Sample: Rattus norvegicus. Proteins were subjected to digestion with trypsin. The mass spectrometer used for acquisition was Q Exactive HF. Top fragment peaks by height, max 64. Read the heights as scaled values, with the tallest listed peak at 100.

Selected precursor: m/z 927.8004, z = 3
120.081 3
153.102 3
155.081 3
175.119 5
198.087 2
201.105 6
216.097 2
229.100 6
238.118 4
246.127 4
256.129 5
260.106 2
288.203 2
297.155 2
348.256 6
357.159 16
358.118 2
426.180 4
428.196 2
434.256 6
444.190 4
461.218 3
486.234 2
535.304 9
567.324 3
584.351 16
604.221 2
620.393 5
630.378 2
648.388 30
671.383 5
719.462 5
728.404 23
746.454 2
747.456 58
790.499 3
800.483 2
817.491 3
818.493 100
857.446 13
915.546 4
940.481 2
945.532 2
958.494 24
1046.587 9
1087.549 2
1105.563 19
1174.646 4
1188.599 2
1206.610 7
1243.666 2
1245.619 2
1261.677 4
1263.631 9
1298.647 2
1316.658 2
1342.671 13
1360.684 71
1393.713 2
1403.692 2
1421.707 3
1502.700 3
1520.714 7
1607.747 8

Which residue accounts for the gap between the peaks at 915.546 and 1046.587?
Spacing 131.041 -> methionine (M), residue mass 131.040.

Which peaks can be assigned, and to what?
175.119 y1, 288.203 y2, 584.351 y5, 671.383 y6, 728.404 y7, 857.446 y8, 958.494 y9, 1105.563 y10, 1206.610 y11, 1263.631 y12, 1360.684 y13, 1520.714 y14, 1607.747 y15, 434.256 b1, 535.304 b2, 648.388 b3, 747.456 b4, 818.493 b5, 915.546 b6, 1046.587 b7, 1174.646 b8, 1261.677 b9, 1421.707 b10, 567.324 y5-NH3, 940.481 y9-H2O, 1087.549 y10-H2O, 1188.599 y11-H2O, 1245.619 y12-H2O, 1342.671 y13-H2O, 1502.700 y14-H2O, 630.378 b3-H2O, 800.483 b5-H2O, 1243.666 b9-H2O, 1403.692 b10-H2O, 620.393 a3, 719.462 a4, 790.499 a5, 1393.713 a10, 155.081 int. PG, 198.087 int. QS-H2O, 201.105 int. PM-CO, 216.097 int. QS, 229.100 int. PM, 238.118 int. PGT-H2O, 256.129 int. PGT, 260.106 int. MQ, 297.155 int. PAQ, 357.159 int. PMQ, 428.196 int. APMQ, 444.190 int. PMQS, 604.221 int. PMQSC(+57.02), 120.081 Imm-F

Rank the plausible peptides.
(+304.21)-ETLVAPMQSC(+57.02)PGTFTEGSPAQLR
Assignment confidence: almost certain

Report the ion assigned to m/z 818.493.
The ion at m/z 818.493 is b5, corresponding to the first 5 residues (ETLVA), charge 1+.

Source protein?
non-specific serine/threonine protein kinase (Wnk2, A0A0G2KAS8), residues 1648 to 1670 (other genes whose proteins hold it: 1).

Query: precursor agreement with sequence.
By calculation the m/z is 927.8005, which means an error of -0.2 ppm.

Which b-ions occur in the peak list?
b1, b2, b3, b4, b5, b6, b7, b8, b9 and b10.